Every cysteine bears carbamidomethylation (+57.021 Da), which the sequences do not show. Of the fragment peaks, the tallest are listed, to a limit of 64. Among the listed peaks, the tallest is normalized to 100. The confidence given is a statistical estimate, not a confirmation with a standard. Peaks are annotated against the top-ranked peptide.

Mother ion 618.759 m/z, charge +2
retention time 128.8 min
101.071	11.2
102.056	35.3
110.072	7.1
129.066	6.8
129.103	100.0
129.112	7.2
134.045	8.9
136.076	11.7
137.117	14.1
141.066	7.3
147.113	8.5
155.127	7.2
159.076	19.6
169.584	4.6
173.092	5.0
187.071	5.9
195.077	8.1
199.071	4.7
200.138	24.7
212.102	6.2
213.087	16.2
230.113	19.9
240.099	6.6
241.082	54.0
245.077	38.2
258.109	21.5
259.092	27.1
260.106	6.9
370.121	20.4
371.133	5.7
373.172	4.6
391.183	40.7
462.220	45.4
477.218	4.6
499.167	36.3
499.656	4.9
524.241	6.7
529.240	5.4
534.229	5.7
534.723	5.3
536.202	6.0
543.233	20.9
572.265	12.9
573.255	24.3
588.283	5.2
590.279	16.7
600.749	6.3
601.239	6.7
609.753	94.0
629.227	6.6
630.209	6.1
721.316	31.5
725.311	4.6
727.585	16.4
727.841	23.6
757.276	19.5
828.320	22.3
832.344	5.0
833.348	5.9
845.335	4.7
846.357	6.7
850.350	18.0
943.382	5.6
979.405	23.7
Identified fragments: y1 = 134.05, y3 = 391.18, y4 = 462.22, y5 = 590.28, y6 = 721.32, y8 = 979.41, b2 = 258.11, y2-18 = 245.08, y3-18 = 373.17, y5-18 = 572.27, y5-17 = 573.26, y7-18 = 832.34, b2-18 = 240.10, b2-17 = 241.08, b3-17 = 370.12, b4-17 = 499.17, b5-18 = 629.23, b5-17 = 630.21, b6-18 = 757.28, b7-18 = 828.32, b9-18(2+) = 543.23, a1 = 101.07, a2 = 230.11, prec-18(2+) = 609.75, int(AK) = 200.14, int(EE) = 259.09, int(MQ) = 260.11, imm(E) = 102.06
Best hit: QEEEMQAKED [near certain, 99%]
Molecular formula: C48H77N13O23S
Calculated monoisotopic mass: 1235.4976 Da
Intensity explained: 64%
Source protein: Myosin-11 (MYH11, P35749)
Residues: 850-859
Measured neutral mass: 1235.503 Da

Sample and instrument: Organism: Homo sapiens. Proteome characterization of gland-confined prostate tumors and adjacent non-malignant prostate tissue from formalin-fixed paraffin-embedded radical prostatectomy specimens. Each tissue extract was quantified against a super-SILAC spike-in standard and fractionated by strong anion exchange into six fractions. This part of the dataset holds six tissue samples. The sample: material: FFPE prostate tissue; extract: whole cell protein extract; method: super-SILAC spike-in, SAX fractionation, Q Exactive. Method used for fragmentation: HCD.